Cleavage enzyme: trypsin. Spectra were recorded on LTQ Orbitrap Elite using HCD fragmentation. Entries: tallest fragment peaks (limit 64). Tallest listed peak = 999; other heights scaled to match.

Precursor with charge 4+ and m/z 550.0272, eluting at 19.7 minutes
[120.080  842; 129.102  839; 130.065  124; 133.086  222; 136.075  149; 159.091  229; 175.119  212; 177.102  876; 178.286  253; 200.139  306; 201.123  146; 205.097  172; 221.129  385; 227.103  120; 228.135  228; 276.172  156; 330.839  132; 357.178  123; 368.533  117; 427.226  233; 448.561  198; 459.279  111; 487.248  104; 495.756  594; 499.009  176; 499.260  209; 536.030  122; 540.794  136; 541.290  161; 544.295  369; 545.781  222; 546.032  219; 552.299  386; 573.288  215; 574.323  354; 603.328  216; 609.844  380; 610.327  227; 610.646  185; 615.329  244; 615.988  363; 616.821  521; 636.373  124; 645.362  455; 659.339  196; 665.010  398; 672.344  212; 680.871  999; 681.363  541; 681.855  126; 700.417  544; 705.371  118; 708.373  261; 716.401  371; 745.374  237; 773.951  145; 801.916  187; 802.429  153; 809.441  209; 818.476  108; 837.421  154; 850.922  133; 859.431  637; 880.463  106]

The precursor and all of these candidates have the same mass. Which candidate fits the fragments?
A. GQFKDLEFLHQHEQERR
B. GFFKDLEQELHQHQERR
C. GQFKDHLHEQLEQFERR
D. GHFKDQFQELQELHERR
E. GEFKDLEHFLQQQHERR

B
Totals of matched b and y ions: 4 for A, 16 for B, 2 for C, 3 for D and 2 for E.

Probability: 0.99
Fragment ions: a2 = 177.102 | immonium F = 120.080 | y13²⁺ = 859.431 | y7²⁺ = 495.756 | y9²⁺ = 616.821 | y15³⁺ = 665.010 | y8²⁺ = 552.299 | y14³⁺ = 615.988 | b6 = 708.373 | y11²⁺ = 745.374 | y6²⁺ = 427.226 | precursor-NH3⁴⁺ = 545.781 | precursor-NH3⁴⁺+i = 546.032 | y13³⁺ = 573.288 | y1 = 175.119 | y10-NH3²⁺ = 672.344 | y15⁴⁺+i = 499.260 | y12²⁺ = 801.916 | y15⁴⁺ = 499.009 | b2 = 205.097 | internal FK = 276.172 | b7 = 837.421 | y13-NH3²⁺ = 850.922 | y7³⁺ = 330.839 | y8³⁺ = 368.533 | y7-NH3²⁺ = 487.248